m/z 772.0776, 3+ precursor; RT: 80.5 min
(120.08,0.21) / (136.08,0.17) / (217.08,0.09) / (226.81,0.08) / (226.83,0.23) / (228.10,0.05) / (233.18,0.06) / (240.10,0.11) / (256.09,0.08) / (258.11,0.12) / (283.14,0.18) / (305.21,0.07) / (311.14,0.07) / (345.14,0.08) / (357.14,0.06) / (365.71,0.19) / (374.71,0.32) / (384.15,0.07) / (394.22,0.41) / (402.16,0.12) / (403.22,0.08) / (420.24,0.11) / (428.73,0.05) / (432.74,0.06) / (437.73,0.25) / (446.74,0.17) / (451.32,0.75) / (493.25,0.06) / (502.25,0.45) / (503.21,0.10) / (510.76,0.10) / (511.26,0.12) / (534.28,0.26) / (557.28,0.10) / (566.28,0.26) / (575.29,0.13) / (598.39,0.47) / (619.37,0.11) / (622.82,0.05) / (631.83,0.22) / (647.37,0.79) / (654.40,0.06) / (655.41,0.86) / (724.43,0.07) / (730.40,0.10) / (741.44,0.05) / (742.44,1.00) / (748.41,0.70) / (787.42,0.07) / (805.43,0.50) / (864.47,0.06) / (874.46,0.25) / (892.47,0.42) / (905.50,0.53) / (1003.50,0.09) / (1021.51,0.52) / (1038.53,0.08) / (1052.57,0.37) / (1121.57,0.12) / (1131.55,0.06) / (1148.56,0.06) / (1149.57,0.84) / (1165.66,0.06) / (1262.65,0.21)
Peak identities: 451.32 (y1); 598.39 (y2); 655.41 (y3); 742.44 (y4); 905.50 (y5); 1052.57 (y6); 1165.66 (y7); 420.24 (b1); 534.28 (b2); 647.37 (b3); 748.41 (b4); 805.43 (b5); 892.47 (b6); 1021.51 (b7); 1149.57 (b8); 1262.65 (b9); 724.43 (y4-H2O); 730.40 (b4-H2O); 787.42 (b5-H2O); 874.46 (b6-H2O); 1003.50 (b7-H2O); 1131.55 (b8-H2O); 619.37 (a3); 864.47 (a6); 1121.57 (a8); 217.08 (SE internal); 240.10 (EQ-H2O internal); 258.11 (EQ internal); 283.14 (FY-CO internal); 311.14 (FY internal); 345.14 (SEQ internal); 402.16 (GSEQ internal); 120.08 (Imm-F); 136.08 (Imm-Y); 305.21 (whole tag)
Match: (tmtpro)-DNLTGSEQIFYSGFK(tmtpro) - 99%
Elemental formula: C93[13C]14H162N20[15N]4O32 | Error: -1.2 ppm | Share of listed intensity explained: 73% | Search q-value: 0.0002 | Observed mass: 2313.211 Da | Order not fixed by the main ion series: none

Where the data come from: The proteins were cleaved with trypsin. Acquisition instrument: Orbitrap Fusion Lumos.